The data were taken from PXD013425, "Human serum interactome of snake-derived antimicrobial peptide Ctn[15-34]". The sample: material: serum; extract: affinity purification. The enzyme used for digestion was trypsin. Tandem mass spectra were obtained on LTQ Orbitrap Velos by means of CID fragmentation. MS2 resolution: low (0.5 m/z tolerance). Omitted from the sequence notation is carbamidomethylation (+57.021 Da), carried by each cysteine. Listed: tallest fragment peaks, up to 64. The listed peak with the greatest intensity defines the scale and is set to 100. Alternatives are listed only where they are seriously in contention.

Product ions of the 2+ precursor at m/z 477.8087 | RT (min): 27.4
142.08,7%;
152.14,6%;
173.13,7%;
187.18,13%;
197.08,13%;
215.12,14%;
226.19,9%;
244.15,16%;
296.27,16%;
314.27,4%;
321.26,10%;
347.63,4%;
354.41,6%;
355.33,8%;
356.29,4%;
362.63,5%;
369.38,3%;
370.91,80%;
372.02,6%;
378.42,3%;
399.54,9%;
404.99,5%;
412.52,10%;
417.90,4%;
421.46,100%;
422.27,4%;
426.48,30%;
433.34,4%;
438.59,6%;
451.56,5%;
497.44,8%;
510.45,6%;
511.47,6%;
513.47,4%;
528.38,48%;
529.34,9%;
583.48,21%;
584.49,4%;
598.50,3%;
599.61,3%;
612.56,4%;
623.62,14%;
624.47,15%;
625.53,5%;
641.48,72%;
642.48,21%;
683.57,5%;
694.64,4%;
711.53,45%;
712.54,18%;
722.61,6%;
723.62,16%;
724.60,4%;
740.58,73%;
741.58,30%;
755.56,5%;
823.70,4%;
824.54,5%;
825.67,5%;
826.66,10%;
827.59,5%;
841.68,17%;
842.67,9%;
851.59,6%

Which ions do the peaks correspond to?
244.15,y2+
740.58,y6+
370.91,y6++
215.12,b2+
583.48,b5+
711.53,b6+
226.19,y2-H2O+
197.08,b2-H2O+
187.18,a2+
712.54,b6+ isotope
741.58,y6+ isotope

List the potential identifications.
TLRLVQPK [98%]

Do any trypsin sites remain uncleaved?
Yes; the enzyme missed 1, after R3.

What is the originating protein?
PDZ domain-containing protein GIPC3 (GIPC3, Q8TF64), residues 187 to 194.

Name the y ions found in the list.
y2 and y6.